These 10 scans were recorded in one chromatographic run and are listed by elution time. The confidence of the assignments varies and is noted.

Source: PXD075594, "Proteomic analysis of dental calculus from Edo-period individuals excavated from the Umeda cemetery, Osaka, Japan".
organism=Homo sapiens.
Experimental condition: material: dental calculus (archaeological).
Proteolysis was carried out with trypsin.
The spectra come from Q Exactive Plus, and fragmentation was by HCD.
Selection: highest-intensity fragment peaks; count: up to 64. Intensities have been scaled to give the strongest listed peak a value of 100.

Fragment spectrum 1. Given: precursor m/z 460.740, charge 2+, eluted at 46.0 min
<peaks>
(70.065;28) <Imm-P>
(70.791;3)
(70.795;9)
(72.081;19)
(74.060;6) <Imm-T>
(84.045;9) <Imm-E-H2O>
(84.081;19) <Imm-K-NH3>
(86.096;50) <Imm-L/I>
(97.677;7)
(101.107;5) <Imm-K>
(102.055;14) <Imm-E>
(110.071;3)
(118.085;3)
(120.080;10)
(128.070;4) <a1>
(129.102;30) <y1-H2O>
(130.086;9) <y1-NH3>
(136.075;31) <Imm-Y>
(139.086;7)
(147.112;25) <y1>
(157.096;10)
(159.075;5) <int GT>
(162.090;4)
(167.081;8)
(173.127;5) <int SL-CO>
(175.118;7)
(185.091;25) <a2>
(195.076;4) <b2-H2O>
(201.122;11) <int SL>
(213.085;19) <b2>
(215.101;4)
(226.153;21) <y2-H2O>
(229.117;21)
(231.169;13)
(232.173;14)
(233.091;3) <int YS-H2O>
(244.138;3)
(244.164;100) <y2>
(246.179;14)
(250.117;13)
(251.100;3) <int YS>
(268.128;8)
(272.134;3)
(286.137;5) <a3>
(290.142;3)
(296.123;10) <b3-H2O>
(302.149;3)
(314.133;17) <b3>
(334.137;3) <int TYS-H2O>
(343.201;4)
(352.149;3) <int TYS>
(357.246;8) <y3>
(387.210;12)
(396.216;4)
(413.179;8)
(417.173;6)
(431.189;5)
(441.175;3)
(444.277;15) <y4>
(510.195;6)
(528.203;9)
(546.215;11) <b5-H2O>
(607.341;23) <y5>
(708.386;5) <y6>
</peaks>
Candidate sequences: {"(+26)-EGTYSLPK": "very likely"}
PTMs: an acetaldehyde adduct on the N-terminus

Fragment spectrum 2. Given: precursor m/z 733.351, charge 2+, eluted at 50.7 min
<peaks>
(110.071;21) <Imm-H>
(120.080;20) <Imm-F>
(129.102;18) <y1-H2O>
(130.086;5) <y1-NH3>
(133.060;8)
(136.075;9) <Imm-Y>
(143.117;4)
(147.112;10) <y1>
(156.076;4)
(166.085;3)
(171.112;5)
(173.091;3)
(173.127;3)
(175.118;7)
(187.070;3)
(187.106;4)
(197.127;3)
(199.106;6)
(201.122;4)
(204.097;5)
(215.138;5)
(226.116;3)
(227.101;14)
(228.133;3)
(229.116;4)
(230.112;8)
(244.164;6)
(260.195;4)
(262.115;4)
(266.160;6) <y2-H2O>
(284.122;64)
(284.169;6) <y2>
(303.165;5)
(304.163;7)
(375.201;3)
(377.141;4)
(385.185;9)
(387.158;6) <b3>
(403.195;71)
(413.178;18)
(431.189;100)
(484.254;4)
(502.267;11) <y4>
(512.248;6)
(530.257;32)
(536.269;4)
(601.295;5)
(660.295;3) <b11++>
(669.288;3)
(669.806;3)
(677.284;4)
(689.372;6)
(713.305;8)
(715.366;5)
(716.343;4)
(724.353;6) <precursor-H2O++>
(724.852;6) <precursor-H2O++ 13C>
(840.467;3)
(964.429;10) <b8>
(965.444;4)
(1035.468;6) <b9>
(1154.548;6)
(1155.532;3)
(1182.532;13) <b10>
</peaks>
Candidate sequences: {"RDDLYVSDAFHK": "toss-up"}

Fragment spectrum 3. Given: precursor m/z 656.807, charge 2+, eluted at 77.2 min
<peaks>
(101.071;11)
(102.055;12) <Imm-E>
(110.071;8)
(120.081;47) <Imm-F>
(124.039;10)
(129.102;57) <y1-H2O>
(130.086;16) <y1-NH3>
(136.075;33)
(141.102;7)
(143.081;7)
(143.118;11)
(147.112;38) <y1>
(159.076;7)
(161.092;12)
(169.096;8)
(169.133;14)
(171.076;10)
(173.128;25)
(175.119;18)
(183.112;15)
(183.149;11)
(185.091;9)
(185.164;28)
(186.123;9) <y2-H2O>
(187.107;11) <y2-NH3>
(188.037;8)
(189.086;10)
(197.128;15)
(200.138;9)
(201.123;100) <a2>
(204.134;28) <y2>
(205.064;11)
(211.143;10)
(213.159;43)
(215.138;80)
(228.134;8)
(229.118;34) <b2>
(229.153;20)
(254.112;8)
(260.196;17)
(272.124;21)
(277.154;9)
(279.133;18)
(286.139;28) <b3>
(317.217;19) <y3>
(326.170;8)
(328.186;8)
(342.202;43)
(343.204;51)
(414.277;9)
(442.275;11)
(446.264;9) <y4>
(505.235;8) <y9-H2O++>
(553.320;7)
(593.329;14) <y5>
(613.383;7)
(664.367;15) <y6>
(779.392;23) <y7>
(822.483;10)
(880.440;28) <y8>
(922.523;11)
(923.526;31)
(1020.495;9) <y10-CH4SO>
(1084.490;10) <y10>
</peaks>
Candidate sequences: {"N(deam)LGM(ox)TDAFELGK": "near certain"}
PTMs: deamidation on N1 and oxidation on M4
Molecular formula: C56H89N13O21S

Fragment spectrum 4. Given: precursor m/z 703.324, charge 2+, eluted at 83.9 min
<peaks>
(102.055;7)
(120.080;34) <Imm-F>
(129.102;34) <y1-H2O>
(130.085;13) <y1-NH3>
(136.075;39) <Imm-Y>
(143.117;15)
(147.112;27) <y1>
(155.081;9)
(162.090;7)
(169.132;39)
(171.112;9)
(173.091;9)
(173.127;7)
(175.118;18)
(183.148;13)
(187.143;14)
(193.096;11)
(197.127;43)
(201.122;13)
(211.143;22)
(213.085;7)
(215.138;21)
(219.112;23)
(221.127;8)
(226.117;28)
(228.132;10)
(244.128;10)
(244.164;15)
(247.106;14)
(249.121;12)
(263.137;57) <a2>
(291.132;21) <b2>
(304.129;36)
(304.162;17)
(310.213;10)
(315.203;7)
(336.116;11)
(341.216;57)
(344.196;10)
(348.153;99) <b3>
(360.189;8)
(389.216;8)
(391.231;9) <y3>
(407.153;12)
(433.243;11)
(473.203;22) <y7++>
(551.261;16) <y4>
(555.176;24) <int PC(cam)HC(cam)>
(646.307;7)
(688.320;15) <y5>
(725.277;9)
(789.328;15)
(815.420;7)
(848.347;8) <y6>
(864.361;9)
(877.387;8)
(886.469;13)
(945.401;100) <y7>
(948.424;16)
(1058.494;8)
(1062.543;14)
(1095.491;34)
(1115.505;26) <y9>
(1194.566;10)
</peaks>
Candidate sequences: {"(+26)-TYGLPC(cam)HC(cam)PFK": "likely"}

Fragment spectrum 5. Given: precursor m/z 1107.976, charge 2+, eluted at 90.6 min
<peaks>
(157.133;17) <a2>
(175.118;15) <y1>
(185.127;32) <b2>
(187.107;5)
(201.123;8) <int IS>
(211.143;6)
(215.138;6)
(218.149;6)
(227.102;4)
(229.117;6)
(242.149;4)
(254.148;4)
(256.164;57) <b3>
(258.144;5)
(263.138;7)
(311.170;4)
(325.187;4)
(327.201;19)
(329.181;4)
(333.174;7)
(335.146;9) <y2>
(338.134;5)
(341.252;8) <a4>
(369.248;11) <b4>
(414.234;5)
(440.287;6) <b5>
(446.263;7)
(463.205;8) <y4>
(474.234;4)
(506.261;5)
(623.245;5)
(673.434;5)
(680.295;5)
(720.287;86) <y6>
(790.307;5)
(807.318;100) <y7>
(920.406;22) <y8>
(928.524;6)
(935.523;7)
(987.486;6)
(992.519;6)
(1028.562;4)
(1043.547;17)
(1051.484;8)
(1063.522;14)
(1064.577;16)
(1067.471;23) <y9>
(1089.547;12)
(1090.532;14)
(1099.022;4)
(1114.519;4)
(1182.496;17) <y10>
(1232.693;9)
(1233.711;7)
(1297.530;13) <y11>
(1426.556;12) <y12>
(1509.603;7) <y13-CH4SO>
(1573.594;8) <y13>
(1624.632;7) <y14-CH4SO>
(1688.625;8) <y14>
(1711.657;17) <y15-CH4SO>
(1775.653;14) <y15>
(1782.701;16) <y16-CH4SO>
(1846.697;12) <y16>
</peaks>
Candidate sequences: {"AIAIASDM(ox)Q(deam)DDFISPC(cam)GAC(cam)R": "near certain"}
PTMs: oxidation on M8, deamidation on Q9, carbamidomethylation on C16 and carbamidomethylation on C19
Molecular formula: C90H143N25O34S3

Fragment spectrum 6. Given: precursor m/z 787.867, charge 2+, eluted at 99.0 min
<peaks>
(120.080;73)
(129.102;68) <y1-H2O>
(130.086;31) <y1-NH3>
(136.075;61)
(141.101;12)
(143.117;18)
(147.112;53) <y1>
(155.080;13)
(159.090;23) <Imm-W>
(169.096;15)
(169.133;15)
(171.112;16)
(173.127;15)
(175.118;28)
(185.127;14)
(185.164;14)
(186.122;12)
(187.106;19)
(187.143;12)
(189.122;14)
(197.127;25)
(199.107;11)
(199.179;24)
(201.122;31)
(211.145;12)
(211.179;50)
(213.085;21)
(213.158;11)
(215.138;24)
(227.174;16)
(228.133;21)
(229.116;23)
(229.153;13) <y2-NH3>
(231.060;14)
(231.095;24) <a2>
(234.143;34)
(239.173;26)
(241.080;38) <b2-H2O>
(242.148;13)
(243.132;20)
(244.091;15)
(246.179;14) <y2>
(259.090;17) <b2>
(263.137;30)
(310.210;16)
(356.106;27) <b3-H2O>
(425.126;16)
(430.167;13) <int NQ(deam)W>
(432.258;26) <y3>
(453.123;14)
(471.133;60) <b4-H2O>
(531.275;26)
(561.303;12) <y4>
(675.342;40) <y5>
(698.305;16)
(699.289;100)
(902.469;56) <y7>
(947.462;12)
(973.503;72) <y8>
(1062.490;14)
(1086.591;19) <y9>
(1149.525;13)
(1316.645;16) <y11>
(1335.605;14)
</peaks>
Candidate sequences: {"Q(deam)EDDLANINQ(deam)WVK": "very likely"}
PTMs: deamidation on Q1 and deamidation on Q10
Molecular formula: C68H103N17O26

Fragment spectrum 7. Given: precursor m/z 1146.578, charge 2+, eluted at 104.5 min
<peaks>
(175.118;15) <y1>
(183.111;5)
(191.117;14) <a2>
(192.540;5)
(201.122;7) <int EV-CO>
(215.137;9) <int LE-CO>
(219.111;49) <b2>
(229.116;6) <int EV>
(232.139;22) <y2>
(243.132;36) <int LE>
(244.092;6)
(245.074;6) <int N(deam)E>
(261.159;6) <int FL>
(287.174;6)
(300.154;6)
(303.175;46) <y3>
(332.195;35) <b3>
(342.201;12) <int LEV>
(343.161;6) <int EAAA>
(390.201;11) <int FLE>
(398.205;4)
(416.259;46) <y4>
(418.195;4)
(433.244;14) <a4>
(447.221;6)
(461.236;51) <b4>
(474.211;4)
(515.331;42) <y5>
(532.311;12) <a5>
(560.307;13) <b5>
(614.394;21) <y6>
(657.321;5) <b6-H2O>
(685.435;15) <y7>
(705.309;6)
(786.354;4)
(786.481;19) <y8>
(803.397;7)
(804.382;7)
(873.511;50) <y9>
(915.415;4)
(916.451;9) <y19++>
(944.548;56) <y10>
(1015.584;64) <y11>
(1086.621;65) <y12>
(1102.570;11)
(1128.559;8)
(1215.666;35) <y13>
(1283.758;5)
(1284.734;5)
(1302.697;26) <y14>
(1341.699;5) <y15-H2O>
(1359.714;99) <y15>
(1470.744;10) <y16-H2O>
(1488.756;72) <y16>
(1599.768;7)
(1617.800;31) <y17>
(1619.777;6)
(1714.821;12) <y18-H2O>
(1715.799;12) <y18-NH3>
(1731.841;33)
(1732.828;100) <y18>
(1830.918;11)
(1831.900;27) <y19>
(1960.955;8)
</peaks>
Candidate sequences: {"AFLEVN(deam)EEGSEAAASTAVVIAGR": "toss-up", "AFLEVNEEGSEAAASTAVVIAGR as its M+1 isotope": "toss-up"}

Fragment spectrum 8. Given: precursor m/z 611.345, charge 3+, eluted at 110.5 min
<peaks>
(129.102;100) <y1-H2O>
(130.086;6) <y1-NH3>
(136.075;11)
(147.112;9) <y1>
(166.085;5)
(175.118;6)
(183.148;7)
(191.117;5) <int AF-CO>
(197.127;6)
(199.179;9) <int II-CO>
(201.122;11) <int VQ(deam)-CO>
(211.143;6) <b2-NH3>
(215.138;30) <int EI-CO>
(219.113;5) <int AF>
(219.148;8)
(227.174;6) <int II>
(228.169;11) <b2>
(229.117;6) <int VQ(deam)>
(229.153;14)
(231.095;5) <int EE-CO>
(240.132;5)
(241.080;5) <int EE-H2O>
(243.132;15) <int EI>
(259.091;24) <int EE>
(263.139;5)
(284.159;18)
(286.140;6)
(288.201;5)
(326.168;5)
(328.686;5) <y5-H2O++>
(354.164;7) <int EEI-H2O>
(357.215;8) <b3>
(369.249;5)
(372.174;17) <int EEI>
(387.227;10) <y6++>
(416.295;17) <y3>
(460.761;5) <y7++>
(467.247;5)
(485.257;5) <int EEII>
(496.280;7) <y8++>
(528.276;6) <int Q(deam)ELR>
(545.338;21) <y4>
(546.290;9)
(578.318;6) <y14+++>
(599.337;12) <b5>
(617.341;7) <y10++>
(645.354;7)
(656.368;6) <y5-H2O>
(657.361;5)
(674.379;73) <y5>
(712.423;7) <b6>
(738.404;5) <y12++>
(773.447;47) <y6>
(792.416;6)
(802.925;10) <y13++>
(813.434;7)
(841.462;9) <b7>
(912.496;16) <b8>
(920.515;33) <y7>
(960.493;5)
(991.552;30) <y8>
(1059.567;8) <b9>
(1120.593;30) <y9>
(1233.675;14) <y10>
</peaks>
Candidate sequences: {"VKEEIIEAFVQ(deam)ELRK": "near certain"}
PTMs: deamidation on Q11
Molecular formula: C83H138N20O26

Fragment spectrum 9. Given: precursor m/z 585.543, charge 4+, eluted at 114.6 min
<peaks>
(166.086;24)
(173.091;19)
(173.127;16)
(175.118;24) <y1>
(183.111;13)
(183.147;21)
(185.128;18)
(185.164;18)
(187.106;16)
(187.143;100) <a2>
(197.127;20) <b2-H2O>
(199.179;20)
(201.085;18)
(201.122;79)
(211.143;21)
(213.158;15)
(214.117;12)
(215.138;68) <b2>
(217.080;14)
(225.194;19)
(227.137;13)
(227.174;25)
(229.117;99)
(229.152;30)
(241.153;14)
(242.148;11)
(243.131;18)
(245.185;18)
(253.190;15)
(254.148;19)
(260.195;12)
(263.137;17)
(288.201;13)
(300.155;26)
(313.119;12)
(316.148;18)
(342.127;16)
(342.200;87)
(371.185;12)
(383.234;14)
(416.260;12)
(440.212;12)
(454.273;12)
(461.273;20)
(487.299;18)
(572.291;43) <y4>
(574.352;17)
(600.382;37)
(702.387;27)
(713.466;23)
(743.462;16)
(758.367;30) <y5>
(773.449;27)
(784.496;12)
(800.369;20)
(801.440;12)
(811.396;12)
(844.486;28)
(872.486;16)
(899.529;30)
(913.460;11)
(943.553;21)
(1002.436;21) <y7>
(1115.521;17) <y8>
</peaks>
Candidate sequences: {"TLSPGNQLYHLIQ(deam)N(deam)WPHYR": "likely"}

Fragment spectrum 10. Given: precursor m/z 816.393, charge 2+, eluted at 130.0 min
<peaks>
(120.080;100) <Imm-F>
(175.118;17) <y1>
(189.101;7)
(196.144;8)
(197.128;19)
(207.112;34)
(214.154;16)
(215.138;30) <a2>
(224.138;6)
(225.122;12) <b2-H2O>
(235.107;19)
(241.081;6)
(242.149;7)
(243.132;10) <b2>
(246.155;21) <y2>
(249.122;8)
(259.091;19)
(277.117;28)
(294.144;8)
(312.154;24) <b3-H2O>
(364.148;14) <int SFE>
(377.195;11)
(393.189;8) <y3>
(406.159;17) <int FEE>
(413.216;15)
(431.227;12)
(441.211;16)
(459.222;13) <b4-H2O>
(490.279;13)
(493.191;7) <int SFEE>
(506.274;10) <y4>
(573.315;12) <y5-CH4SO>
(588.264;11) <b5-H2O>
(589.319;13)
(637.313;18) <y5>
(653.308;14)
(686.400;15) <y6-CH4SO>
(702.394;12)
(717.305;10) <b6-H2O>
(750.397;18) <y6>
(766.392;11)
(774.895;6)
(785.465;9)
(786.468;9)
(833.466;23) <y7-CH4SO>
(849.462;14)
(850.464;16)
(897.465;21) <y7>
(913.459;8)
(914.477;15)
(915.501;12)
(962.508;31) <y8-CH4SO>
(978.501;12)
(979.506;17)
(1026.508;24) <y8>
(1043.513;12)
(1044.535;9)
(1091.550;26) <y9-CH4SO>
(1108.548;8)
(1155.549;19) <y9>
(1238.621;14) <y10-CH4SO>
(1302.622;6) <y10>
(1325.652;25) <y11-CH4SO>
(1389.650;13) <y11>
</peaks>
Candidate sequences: {"Q(deam)LSFEEFIMLM(ox)AR": "toss-up", "Q(deam)LSFEEFIM(ox)LMAR": "long shot", "QLSFEEFIM(ox)LMAR as its M+1 isotope": "long shot"}